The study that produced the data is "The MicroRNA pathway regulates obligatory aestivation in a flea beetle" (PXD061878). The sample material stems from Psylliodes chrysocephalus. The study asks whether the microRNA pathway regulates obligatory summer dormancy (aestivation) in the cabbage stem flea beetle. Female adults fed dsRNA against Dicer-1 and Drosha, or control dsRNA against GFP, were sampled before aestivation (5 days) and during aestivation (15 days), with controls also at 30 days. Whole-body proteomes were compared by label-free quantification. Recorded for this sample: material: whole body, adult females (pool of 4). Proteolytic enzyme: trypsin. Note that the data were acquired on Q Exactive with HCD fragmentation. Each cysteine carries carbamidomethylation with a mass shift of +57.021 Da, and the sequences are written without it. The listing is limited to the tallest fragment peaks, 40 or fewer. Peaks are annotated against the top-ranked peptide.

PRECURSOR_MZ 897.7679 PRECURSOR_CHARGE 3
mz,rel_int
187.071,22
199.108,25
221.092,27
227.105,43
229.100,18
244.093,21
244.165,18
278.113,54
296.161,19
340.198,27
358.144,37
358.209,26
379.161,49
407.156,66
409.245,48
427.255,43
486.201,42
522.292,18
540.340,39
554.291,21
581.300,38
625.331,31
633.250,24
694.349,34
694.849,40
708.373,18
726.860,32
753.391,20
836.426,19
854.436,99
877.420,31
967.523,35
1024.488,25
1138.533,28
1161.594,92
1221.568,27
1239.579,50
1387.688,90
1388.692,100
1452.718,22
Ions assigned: {"340.198": "y3+", "554.291": "y5+", "625.331": "y6+", "753.391": "y7+", "854.436": "y8+", "967.523": "y9+", "1452.718": "y13+", "726.860": "y13++", "877.420": "b7+", "1024.488": "b8+", "1138.533": "b9+", "1239.579": "b10+", "836.426": "y8-H2O+", "1221.568": "b10-H2O+", "358.144": "internal PME", "486.201": "internal PMEQ"}
Candidates, best first:
#1 LFQHSTYFNTPMEQITQADVLAH (90%)
Mods: none
Elemental formula: C121H179N31O37S
Theoretical neutral mass: 2690.2799 Da
Cleavages seen: 10 of 22
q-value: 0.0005
Protein: Uncharacterized protein (PSYICH_LOCUS1754, A0A9P0CJC7)
Location: 89-111
Species: Psylliodes chrysocephalus